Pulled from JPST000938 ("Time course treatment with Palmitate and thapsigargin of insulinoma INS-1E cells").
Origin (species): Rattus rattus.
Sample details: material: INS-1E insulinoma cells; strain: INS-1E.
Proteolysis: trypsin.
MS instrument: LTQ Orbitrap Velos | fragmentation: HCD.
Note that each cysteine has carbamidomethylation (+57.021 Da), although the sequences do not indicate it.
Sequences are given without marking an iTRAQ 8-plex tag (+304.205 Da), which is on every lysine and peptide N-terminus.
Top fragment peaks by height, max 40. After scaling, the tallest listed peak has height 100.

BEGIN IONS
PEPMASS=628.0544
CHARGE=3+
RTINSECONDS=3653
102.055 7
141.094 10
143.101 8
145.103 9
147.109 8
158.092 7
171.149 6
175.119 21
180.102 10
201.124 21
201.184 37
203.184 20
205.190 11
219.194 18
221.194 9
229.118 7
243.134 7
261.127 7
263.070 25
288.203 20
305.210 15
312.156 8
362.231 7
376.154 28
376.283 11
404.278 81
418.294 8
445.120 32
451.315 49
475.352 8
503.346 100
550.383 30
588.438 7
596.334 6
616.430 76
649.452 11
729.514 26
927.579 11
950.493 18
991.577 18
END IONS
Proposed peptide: VVILM(ox)DLEVVK
Certainty: 0.99
Modified residues: oxidation on M5; Formula: C72[13C]14H152N18[15N]2O23S; Precursor error: -3.0 ppm; Intensity explained: 67%; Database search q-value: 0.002; Neutral mass: 1881.141 Da
Peak assignments: b2 503.35, b1 404.28, b3 616.43, y1 451.32, y2 550.38, internal-LM(ox)D 376.15, b4 729.51, internal-M(ox)D 263.07, internal-DL-CO 201.12, b6 991.58, intact tag 305.21, b6-CH4SO 927.58, a1 376.28, y3 649.45, a2 475.35, internal-DL 229.12, internal-LE 243.13, a3 588.44, internal-LM(ox) 261.13, imm. E 102.06